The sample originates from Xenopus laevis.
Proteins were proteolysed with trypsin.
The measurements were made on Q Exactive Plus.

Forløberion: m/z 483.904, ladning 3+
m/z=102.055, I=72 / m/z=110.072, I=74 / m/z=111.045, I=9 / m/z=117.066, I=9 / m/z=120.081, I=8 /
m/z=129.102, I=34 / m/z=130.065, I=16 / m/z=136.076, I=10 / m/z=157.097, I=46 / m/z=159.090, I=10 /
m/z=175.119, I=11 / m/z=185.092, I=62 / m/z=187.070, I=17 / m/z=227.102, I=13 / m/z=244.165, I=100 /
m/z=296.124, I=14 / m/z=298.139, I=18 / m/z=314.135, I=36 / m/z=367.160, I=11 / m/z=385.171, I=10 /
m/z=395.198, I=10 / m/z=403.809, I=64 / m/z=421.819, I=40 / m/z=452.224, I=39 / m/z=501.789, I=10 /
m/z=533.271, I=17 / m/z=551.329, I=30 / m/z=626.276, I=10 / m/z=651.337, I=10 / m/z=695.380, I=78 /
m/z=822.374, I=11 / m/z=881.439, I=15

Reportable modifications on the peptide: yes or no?
No, nothing to report.

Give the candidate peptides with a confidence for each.
* SPEAPSGEGSGLHPK (confidence 0.99)

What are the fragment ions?
102.055  imm. E
110.072  imm. H
129.102  y_1-H2O
157.097  a_2
185.092  b_2
187.070  int(GE)
227.102  int(PE)
244.165  y_2
296.124  b_3-H2O
298.139  int(PEA)
314.135  b_3
367.160  b_4-H2O
385.171  b_4
533.271  y_11++
551.329  y_5
626.276  b_7
695.380  y_7
881.439  y_9

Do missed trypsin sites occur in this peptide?
No missed cleavages.

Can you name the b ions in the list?
b2, b3, b4 and b7.